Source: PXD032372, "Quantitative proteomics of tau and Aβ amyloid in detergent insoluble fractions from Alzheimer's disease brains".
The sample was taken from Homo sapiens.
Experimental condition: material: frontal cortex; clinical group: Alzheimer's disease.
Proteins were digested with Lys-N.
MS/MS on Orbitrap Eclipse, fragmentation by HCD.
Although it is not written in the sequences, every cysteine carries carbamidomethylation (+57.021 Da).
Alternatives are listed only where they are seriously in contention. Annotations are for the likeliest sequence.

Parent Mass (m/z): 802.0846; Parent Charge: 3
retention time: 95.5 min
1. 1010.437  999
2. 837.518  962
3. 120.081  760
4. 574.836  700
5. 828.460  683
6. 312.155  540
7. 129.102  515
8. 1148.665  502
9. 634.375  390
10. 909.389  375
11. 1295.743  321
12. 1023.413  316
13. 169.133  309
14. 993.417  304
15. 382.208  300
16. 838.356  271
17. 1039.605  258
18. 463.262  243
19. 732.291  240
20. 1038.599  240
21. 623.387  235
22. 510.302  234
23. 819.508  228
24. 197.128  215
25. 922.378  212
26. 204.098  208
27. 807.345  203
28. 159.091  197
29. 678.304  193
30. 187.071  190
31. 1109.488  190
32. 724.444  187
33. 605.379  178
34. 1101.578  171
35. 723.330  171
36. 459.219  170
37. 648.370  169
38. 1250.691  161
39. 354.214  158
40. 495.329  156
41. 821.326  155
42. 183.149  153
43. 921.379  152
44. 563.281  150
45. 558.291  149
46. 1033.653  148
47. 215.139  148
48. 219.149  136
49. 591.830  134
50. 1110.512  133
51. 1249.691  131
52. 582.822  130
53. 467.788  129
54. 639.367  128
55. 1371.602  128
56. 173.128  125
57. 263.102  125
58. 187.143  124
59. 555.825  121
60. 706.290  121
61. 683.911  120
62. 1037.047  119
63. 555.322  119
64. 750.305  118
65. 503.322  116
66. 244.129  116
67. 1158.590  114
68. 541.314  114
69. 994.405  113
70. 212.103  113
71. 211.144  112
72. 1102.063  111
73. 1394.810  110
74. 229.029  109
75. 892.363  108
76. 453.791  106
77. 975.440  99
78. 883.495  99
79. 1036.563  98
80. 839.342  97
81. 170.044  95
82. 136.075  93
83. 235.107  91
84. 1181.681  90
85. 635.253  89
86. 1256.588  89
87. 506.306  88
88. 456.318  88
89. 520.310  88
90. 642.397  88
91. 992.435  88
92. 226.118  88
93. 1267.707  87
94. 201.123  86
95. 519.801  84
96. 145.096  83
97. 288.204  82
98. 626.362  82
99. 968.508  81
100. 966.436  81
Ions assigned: y9 = 1010.437, b8 = 837.518, imm. F = 120.081, b11 2+ = 574.836, PVD internal = 312.155, b11 = 1148.665, y8 = 909.389, b12 = 1295.743, PV-CO internal = 169.133, y9-NH3 = 993.417, b4 = 382.208, y7 = 838.356, b6 = 623.387, b5 = 510.302, b8-H2O = 819.508, PV internal = 197.128, y2 = 204.098, y2-NH3 = 187.071, b6-H2O = 605.379, y6 = 723.330, b12 2+ = 648.370, a4 = 354.214, y7-NH3 = 821.326, LP-CO internal = 183.149, PVDFV internal = 558.291, IT internal = 215.139, b9 2+ = 467.788, b12-H2O 2+ = 639.367, y12 = 1371.602, VT-CO internal = 173.128, DF internal = 263.102, IT-CO internal = 187.143, DK internal = 244.129, LP internal = 211.144, b13 = 1394.810, y8-NH3 = 892.363, b19 2+ = 1036.563, DF-CO internal = 235.107, y11 = 1256.588, KITL internal = 456.318, y9-H2O = 992.435, b2 = 226.118, VT internal = 201.123
Proposed peptide: KN(-nh3)GVKITLPVDFVTADKFDENA
Reliability: medium, 65%